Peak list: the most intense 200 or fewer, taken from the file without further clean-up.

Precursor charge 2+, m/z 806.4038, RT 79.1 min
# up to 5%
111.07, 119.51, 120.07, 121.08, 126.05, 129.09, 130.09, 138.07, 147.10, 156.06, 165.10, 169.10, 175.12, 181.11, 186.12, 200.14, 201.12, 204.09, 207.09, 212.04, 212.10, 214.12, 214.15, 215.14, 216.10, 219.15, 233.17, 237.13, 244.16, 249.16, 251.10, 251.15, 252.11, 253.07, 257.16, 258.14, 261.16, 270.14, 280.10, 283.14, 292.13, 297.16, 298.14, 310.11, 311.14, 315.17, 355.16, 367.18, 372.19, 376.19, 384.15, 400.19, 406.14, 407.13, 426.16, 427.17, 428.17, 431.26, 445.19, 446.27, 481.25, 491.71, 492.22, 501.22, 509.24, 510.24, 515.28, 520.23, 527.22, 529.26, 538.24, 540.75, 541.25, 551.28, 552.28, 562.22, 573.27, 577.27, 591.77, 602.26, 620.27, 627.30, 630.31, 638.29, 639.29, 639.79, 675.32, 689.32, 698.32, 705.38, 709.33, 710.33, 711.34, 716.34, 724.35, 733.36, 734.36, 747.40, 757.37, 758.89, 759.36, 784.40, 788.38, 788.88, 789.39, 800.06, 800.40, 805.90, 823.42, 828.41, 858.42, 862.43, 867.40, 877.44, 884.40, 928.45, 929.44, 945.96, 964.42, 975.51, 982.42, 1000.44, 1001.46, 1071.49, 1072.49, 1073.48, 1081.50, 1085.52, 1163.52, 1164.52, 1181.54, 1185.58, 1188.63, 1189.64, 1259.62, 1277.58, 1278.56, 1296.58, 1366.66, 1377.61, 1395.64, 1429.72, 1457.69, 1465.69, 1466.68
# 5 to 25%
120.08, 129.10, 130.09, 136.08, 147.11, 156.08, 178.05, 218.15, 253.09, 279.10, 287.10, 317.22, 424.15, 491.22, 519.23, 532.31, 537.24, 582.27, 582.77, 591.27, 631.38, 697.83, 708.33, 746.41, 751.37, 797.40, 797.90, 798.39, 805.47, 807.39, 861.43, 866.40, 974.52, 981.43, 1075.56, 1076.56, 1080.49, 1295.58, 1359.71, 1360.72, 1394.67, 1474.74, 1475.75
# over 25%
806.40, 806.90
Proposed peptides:
* HN(deam)GNITLDDVTNVAK, probability 99%
Modified residues: deamidation on N2
Molecular formula: C67H110N20O26
Calculated monoisotopic mass: 1610.7900 Da
Error: +1.9 ppm
Cleavages seen: 14 of 14
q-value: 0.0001
Precursor neutral mass: 1610.793 Da
Fragment ions: {"129.10": "y_1-H2O", "130.09": "y_1-NH3", "147.11": "y_1", "186.12": "internal NV-CO", "200.14": "y_2-H2O", "201.12": "y_2-NH3", "214.12": "internal NV", "215.14": "internal IT", "216.10": "internal TN", "218.15": "y_2", "253.09": "b_2", "287.10": "internal N(deam)GN", "297.16": "internal VTN-H2O", "310.11": "b_3", "315.17": "internal VTN", "317.22": "y_3", "367.18": "b_7-H2O++", "376.19": "b_7++", "400.19": "internal N(deam)GNI", "406.14": "b_4-H2O", "407.13": "b_4-NH3", "424.15": "b_4", "431.26": "y_4", "491.22": "b_9++", "509.24": "a_5", "515.28": "y_5-NH3", "519.23": "b_5-H2O", "532.31": "y_5", "537.24": "b_5", "540.75": "b_10++", "541.25": "b_10++ iso1", "582.27": "b_11-H2O++", "582.77": "b_11-H2O++ iso1", "591.27": "b_11++", "591.77": "b_11++ iso1", "620.27": "b_6-H2O", "631.38": "y_6", "638.29": "b_6", "689.32": "b_13-NH3++", "697.83": "b_13++", "724.35": "b_14-H2O++", "733.36": "b_14++", "746.41": "y_7", "751.37": "b_7", "797.40": "precursor-H2O++", "797.90": "precursor-H2O++ iso1", "806.40": "precursor++", "806.90": "precursor++ iso1", "861.43": "y_8", "862.43": "y_8 iso1", "866.40": "b_8", "867.40": "b_8 iso1", "964.42": "b_9-NH3", "974.52": "y_9", "975.51": "y_9 iso1", "981.43": "b_9", "982.42": "b_9 iso1", "1075.56": "y_10", "1080.49": "b_10", "1081.50": "b_10 iso1", "1163.52": "b_11-H2O", "1164.52": "b_11-H2O iso1", "1181.54": "b_11", "1188.63": "y_11", "1189.64": "y_11 iso1", "1277.58": "b_12-H2O", "1278.56": "b_12-NH3", "1295.58": "b_12", "1296.58": "b_12 iso1", "1359.71": "y_13", "1360.72": "y_13 iso1", "1366.66": "a_13", "1377.61": "b_13-NH3", "1394.67": "b_13", "1457.69": "y_14-NH3", "1465.69": "b_14", "1466.68": "b_14 iso1", "1474.74": "y_14", "1475.75": "y_14 iso1"}

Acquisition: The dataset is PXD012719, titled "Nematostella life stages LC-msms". Sample: Nematostella vectensis. Proteins were proteolysed with trypsin. MS instrument: Q Exactive | fragmentation: HCD.